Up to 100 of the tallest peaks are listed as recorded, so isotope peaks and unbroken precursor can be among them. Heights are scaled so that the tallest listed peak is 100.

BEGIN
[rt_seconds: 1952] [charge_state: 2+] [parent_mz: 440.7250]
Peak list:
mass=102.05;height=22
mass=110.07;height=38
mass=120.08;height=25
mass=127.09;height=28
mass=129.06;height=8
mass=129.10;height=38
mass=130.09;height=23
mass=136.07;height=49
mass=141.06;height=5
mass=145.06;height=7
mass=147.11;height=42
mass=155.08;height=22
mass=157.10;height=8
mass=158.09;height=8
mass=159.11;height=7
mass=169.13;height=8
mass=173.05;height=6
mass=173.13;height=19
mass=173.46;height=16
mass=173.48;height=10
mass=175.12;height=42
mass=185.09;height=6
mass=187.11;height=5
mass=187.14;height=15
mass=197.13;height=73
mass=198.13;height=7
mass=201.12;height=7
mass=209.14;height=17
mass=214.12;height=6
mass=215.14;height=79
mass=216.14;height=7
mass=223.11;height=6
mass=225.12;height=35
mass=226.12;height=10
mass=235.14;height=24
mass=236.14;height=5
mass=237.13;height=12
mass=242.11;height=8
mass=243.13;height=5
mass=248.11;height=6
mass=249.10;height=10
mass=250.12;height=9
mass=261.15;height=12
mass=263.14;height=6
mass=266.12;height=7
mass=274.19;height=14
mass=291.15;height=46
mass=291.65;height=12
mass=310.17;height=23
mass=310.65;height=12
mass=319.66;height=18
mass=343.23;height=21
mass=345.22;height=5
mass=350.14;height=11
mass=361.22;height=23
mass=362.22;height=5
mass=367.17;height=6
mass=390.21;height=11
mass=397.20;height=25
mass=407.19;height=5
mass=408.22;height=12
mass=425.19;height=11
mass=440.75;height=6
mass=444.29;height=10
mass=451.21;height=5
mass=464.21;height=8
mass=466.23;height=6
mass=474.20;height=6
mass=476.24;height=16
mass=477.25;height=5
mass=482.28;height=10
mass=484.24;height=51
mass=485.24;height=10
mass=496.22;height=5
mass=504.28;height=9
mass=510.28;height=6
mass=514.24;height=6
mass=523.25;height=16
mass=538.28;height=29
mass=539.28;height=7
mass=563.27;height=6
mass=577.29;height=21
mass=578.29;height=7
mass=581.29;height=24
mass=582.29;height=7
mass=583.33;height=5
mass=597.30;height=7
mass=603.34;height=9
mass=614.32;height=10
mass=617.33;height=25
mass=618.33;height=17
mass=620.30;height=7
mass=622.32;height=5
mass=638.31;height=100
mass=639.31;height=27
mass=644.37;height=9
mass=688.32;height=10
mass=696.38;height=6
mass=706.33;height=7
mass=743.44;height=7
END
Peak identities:
y1: 147.11
y2: 310.17
y5: 581.29
y5(2+): 291.15
y6: 638.31
y6(2+): 319.66
b2: 243.13
b4: 397.20
b5: 484.24
y1-18: 129.10
y1-17: 130.09
y5-18: 563.27
y6-18: 620.30
y6-18(2+): 310.65
b2-18: 225.12
b5-18: 466.23
a1: 102.05
a2: 215.14
GPS internal: 242.11
imm. Y: 136.07
a2+i: 216.14
y5(2+)+i: 291.65
b5+i: 485.24
y5+i: 582.29
y6+i: 639.31
Possible peptides: {"ELGPSSYK": "high"}
Monoisotopic mass: 879.4338 Da
Mass error: +1.9 ppm
Bond coverage: 6 of 7
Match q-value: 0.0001
Order not shown by the fragments: E1-L2

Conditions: In terms of species, the sample is from Labeo rohita. Sample conditions: material: intestine tissue; treatment: vehicle (PBS injection); time: 48 hours post infection. Cleavage enzyme: trypsin. Acquisition: HCD on Orbitrap Fusion.